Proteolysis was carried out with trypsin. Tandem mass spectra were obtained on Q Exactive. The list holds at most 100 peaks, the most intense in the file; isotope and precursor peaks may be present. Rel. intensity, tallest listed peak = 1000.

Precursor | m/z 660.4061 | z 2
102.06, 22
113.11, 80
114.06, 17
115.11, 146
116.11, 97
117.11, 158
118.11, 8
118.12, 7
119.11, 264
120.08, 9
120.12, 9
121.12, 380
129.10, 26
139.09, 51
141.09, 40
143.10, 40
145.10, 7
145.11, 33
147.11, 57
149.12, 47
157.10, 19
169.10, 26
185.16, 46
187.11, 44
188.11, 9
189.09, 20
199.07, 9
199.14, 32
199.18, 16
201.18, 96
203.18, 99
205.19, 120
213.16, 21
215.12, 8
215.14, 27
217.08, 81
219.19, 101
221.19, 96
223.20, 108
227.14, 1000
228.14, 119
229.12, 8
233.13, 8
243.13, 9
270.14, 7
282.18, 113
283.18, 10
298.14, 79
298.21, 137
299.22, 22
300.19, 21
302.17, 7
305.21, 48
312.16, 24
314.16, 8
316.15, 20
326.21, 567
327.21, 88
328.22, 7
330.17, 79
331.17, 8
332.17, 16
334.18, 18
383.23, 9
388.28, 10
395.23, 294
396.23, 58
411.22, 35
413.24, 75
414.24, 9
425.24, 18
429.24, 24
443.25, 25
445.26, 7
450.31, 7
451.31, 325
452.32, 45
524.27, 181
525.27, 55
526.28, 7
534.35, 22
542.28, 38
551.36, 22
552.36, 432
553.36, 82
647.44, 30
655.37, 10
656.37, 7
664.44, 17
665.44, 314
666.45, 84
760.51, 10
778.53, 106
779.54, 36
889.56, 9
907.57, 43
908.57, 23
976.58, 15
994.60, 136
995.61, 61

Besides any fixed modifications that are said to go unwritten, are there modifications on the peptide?
Yes, list acetylation on the N-terminus and an iTRAQ 8-plex tag on K9.

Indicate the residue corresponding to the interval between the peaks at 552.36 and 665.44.
A residue mass of 113.08, that of leucine or isoleucine (L/I), matches the observed gap of 113.08.

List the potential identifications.
[+42.0106]-ALVSEILTK[+304.2054] [99%]

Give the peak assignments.
451.31 is y1; 552.36 is y2; 665.44 is y3; 778.53 is y4; 907.57 is y5; 994.60 is y6; 227.14 is b2; 326.21 is b3; 413.24 is b4; 542.28 is b5; 655.37 is b6; 534.35 is y2-H2O; 647.44 is y3-H2O; 760.51 is y4-H2O; 889.56 is y5-H2O; 976.58 is y6-H2O; 395.23 is b4-H2O; 524.27 is b5-H2O; 199.14 is a2; 298.21 is a3; 169.10 is int(VS-H2O); 185.16 is int(LV-CO); 187.11 is int(VS); 189.09 is int(SE-CO); 199.07 is int(SE-H2O); 213.16 is int(LV); 215.14 is int(LT); 217.08 is int(SE); 243.13 is int(EI); 282.18 is int(LVS-H2O); 298.14 is int(VSE-H2O); 300.19 is int(LVS); 312.16 is int(SEI-H2O); 316.15 is int(VSE); 328.22 is int(ILT); 330.17 is int(SEI); 443.25 is int(SEIL); 102.06 is E immonium; 113.11 is tag reporter; 115.11 is tag reporter; 116.11 is tag reporter; 117.11 is tag reporter; 118.11 is tag reporter; 118.12 is tag reporter; 119.11 is tag reporter; 120.12 is tag reporter; 121.12 is tag reporter; 188.11 is int(VS) iso1; 228.14 is b2 iso1; 283.18 is int(LVS-H2O) iso1; 299.22 is a3 iso1; 327.21 is b3 iso1; 331.17 is int(SEI) iso1; 396.23 is b4-H2O iso1; 414.24 is b4 iso1; 452.32 is y1 iso1; 525.27 is b5-H2O iso1; 526.28 is b5-H2O iso2; 553.36 is y2 iso1; 656.37 is b6 iso1; 666.45 is y3 iso1; 779.54 is y4 iso1; 908.57 is y5 iso1; 995.61 is y6 iso1